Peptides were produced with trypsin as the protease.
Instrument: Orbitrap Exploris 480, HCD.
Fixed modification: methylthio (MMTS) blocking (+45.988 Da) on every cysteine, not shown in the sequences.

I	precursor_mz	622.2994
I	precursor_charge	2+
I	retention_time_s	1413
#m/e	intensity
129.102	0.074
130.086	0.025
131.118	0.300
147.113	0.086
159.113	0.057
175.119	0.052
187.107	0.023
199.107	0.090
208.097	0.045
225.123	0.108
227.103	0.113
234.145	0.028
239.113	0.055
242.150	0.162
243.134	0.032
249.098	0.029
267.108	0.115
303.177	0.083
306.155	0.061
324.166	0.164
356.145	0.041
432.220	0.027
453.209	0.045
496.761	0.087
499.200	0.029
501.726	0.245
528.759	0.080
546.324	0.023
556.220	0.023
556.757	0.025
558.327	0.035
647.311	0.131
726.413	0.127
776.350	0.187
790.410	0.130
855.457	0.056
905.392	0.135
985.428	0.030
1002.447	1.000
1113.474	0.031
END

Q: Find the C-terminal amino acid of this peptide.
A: Arginine (R).

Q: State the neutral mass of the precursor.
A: Using (m/z − 1.00728) × 2, the mass is 1242.584 Da.

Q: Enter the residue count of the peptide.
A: It has 10 residues.

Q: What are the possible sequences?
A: LQPEESQEQR - 99%

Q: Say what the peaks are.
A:
  175.119 y1 +R
  303.177 y2 +Q
  432.220 y3 +E
  647.311 y5 +SQ
  776.350 y6 +E
  905.392 y7 +E
  1002.447 y8 +P
  501.726 y8(2+)
  242.150 b2 +LQ
  985.428 y8-NH3
  1113.474 y9-NH3
  556.757 y9-H2O(2+)
  225.123 b2-NH3
  199.107 internal PE-CO
  227.103 internal PE
  356.145 internal PEE
Apparently also in the isolation window: SVHEPM[Oxidation]QTGLK (2+), giving y1 147.113, b2 187.107, b3 324.166, b4 453.209, y5 546.324, y7 790.410